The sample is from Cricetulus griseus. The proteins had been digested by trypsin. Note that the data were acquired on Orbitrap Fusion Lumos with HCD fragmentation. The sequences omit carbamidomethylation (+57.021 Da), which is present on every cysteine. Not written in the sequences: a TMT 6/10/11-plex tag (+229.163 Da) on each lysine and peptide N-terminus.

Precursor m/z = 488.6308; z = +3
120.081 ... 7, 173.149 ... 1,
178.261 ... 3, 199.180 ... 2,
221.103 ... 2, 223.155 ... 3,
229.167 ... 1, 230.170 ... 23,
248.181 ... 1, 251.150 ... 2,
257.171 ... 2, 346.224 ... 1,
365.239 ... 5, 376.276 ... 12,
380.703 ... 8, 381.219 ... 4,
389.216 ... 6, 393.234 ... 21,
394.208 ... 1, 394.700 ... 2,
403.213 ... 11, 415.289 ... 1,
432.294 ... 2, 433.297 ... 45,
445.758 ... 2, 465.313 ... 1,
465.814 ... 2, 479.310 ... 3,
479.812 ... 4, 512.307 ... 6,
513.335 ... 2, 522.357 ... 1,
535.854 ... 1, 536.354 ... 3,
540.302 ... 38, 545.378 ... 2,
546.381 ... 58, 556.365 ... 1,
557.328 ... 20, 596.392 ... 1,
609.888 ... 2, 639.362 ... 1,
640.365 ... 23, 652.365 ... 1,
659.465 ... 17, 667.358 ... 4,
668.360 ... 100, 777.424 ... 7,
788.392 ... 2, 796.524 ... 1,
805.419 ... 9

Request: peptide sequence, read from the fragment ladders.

The uncharged mass of the precursor at m/z 488.6308 (3+) is 1462.871 Da.

Start at 19.018 (water plus a proton) and follow the y series from the C-terminus:
y1 376.276: +357.258 = K(+229.16)
y2 433.297: +57.021 = G
y3 546.381: +113.084 = L/I
y4 659.465: +113.084 = L/I
y5 796.524: +137.059 = H
From the last y ion up to MH+: 667.35 = a gap of unknown composition

With a proton (1.007) as the starting point, the b ladder from the N-terminus reads:
b1 393.234: +392.227 = Y with the terminal +229.16
b2 540.302: +147.068 = F
b3 668.360: +128.058 = Q
b4 805.419: +137.059 = H

The match is the peptide YFQHLLGK. Its calculated mass is 1462.870 Da. The mass differences alone cannot distinguish L from I.

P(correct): 99%
Peak assignments:
b3 668.360
y3 546.381
y2 433.297
b2 540.302
whole tag 230.170
a3 640.365
b1 393.234
y4 659.465
y1 376.276
b4++ 403.213
b4 805.419
a4 777.424
imm(F) 120.081
a2 512.307
a1 365.239
int HL-CO 223.155
int HL 251.150
b4-NH3++ 394.700
b4-NH3 788.392
b4-H2O++ 394.208
y5 796.524
y2-H2O 415.289